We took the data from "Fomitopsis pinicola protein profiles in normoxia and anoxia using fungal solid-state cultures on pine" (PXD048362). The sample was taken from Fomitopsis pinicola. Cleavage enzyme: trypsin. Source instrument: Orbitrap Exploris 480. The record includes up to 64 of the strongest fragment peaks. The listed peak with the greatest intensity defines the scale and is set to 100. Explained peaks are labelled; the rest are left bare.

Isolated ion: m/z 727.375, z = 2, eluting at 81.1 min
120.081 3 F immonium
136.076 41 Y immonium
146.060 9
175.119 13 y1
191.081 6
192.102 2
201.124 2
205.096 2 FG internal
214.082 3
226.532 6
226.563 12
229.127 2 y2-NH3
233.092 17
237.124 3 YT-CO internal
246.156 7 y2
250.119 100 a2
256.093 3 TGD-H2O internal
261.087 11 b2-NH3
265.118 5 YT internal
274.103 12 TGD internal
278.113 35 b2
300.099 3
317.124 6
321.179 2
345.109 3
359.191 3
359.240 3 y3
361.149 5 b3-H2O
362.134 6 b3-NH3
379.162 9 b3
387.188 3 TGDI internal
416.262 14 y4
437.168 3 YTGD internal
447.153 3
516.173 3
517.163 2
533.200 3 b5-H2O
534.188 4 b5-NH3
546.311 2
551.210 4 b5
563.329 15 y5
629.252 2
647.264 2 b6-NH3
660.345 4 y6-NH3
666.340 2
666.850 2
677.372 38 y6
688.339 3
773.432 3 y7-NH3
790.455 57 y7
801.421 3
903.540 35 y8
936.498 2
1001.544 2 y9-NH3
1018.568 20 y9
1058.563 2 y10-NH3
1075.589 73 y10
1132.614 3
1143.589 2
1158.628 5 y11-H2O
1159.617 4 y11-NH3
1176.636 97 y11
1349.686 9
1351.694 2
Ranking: {"NYTGDILNFGLAR": "99%"}
Modifications: none; Monoisotopic mass: 1452.7361 Da; Bonds covered: 11 of 12; Protein match: Dihydroxyacetone kinase 1 (DAEQUDRAFT_770554, A0A165KRV9); Precursor neutral mass: 1452.735 Da; Order not shown by the fragments: N1-Y2